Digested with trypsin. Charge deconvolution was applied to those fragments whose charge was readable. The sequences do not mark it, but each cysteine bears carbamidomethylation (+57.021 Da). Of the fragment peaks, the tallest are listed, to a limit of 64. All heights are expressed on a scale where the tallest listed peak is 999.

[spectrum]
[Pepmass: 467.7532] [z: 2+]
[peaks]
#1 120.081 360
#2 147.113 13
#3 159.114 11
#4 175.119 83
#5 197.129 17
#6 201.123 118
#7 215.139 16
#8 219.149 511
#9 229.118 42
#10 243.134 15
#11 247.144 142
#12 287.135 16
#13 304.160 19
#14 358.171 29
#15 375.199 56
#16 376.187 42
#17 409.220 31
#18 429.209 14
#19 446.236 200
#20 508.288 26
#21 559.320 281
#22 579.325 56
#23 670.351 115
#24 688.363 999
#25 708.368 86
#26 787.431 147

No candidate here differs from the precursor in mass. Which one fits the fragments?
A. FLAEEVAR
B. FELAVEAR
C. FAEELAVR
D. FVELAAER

Result: D, FVELAAER.

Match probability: 99%
Fragment annotation: 120.08 is imm. F, 175.12 is y1, 201.12 is int. VE-CO, 215.14 is int. EL-CO, 219.15 is a2, 229.12 is int. VE, 243.13 is int. EL, 247.14 is b2, 287.14 is y2-NH3, 304.16 is y2, 375.20 is y3, 376.19 is b3, 429.21 is y4-NH3, 446.24 is y4, 559.32 is y5, 670.35 is y6-H2O, 688.36 is y6, 787.43 is y7